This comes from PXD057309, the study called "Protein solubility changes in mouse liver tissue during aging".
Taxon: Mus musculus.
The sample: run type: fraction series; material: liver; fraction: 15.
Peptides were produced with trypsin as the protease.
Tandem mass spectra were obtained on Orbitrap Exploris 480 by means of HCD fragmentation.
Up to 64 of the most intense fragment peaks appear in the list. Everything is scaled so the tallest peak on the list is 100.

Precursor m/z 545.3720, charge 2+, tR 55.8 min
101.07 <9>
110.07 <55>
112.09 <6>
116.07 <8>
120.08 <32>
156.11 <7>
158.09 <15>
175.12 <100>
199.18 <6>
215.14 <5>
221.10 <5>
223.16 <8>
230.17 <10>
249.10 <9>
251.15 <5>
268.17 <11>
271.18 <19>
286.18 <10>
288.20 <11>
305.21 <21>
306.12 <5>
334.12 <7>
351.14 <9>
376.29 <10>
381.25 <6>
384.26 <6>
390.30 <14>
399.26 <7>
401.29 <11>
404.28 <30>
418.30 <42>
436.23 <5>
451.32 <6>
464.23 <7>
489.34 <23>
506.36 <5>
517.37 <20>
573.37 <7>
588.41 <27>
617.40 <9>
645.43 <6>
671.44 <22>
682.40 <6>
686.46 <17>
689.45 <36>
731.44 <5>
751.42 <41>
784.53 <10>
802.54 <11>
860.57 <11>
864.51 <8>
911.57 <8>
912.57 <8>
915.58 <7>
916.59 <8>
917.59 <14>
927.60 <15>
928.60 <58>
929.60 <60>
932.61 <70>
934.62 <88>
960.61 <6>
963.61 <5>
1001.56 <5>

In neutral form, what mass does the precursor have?
Neutral mass: 1088.729 Da; formula: (m/z − 1.00728) × 2.

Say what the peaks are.
R-NH3 immonium = 112.09 | y1-NH3 = 158.09 | y1 = 175.12 | internal IAT-H2O = 268.17 | y2-NH3 = 271.18 | internal IAT = 286.18 | y2 = 288.20 | whole tag = 305.21 | a1 = 376.29 | y3-NH3 = 384.26 | internal IATL = 399.26 | y3 = 401.29 | b1 = 404.28 | b2 = 517.37 | y5 = 573.37 | b3 = 588.41 | b4-H2O = 671.44 | y6 = 686.46 | b4 = 689.45 | b5-H2O = 784.53 | b5 = 802.54

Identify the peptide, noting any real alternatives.
(tmtpro)-VIATLLR
Assignment confidence: strong
Next best: (tmtpro)-VLATLLR - very weak
The sequence fits with Ile and with Leu.

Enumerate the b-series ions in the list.
b1, b2, b3, b4 and b5.

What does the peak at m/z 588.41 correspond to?
The peak at m/z 588.41 is b3: the first 3 residues (VIA), charge 1+.

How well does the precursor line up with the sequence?
That is an error of +4.8 ppm, since the calculated m/z is 545.3694.